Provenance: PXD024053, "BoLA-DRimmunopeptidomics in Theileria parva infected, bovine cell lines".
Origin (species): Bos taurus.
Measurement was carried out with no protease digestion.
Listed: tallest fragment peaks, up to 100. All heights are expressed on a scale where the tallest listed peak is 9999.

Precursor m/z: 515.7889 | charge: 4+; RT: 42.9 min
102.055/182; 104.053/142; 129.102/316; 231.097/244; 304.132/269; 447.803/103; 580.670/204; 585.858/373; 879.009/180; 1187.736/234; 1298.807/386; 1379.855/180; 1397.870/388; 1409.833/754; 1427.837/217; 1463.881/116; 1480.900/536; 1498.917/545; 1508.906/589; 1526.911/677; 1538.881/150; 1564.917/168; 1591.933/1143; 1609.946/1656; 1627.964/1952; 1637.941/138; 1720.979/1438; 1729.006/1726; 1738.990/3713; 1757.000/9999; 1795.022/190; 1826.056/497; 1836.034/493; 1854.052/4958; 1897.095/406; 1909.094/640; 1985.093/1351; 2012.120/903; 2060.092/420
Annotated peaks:
imm. E: 102.055
imm. M: 104.053
internal-TE: 231.097
y3+: 304.132
b7++: 447.803
b9++: 585.858
b14++: 879.009
b10+: 1298.807
b11-H2O+: 1379.855
b11+: 1397.870
b12-H2O+: 1480.900
b12+: 1498.917
b13-H2O+: 1609.946
b13+: 1627.964
a14+: 1729.006
b14-H2O+: 1738.990
b14+: 1757.000
a15+: 1826.056
b15-H2O+: 1836.034
b15+: 1854.052
b16+: 1985.093
Shortlist:
* RKVRLIQFEKVTEEPMG 0.99
Modifications: none | Monoisotopic mass: 2059.1248 Da | Precursor error: +0.8 ppm | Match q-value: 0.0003 | Protein match: 55 kDa erythrocyte membrane protein (MPP1, Q17QN6) | Residues: 67-83